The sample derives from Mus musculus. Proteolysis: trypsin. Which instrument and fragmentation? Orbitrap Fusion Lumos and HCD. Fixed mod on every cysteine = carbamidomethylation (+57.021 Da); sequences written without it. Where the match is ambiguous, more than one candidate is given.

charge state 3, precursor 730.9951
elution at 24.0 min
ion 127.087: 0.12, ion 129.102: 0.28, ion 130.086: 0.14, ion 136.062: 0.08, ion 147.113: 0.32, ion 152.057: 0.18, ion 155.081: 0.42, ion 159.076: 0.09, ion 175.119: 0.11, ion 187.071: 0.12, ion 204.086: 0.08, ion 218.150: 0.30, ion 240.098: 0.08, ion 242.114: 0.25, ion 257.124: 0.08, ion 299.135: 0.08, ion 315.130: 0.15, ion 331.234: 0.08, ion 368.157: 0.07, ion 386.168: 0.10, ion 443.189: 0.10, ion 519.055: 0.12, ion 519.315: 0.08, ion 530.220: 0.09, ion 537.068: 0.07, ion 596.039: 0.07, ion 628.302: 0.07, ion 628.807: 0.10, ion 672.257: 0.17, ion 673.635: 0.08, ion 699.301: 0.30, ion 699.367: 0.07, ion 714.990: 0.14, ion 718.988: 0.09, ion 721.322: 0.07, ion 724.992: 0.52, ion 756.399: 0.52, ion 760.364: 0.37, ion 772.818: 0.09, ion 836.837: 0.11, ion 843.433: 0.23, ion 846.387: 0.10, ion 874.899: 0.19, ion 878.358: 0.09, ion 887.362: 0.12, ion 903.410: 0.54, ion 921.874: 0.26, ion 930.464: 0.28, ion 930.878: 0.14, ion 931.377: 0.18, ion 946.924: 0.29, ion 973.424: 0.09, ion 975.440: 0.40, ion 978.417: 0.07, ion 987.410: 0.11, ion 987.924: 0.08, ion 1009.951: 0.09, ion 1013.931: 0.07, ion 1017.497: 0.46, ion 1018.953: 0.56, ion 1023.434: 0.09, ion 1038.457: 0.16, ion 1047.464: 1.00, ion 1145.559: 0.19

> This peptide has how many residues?
It has 23 residues.

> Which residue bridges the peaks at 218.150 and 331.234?
Measured gap 113.084 versus residue mass 113.084: a match to leucine or isoleucine (L/I).

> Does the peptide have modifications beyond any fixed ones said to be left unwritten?
No, none to report.

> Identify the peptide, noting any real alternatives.
PGSGSGGGDSSEREGPEETSLAK (very strong)

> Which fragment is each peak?
147.113 = y1 | 218.150 = y2 | 331.234 = y3 | 519.315 = y5 | 760.364 = y14(2+) | 846.387 = y16(2+) | 874.899 = y17(2+) | 903.410 = y18(2+) | 946.924 = y19(2+) | 975.440 = y20(2+) | 1018.953 = y21(2+) | 1047.464 = y22(2+) | 155.081 = b2 | 242.114 = b3 | 299.135 = b4 | 386.168 = b5 | 443.189 = b6 | 672.257 = b9 | 836.837 = b18(2+) | 887.362 = b19(2+) | 930.878 = b20(2+) | 987.410 = b21(2+) | 129.102 = y1-18 | 130.086 = y1-17 | 1009.951 = y21-18(2+) | 1038.457 = y22-18(2+) | 368.157 = b5-18 | 878.358 = b19-18(2+) | 921.874 = b20-18(2+) | 978.417 = b21-18(2+) | 1013.931 = b22-18(2+) | 127.087 = a2 | 724.992 = prec-18(3+) | 159.076 = internal EG-28 | 187.071 = internal EG | 931.377 = b20(2+)+i

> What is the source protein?
Protein FAM83H (Fam83h, Q148V8), residues 635 to 657.

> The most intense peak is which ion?
Identity of m/z 1047.464: y22(2+) - the last 22 residues (GSGSGGGDSSEREGPEETSLAK), charge 2+.

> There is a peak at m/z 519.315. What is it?
m/z: 519.315 | Ion: y5 | Description: the last 5 residues (TSLAK), charge 1+

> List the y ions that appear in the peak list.
y1, y2, y3, y5, y14, y16, y17, y18, y19, y20, y21 and y22.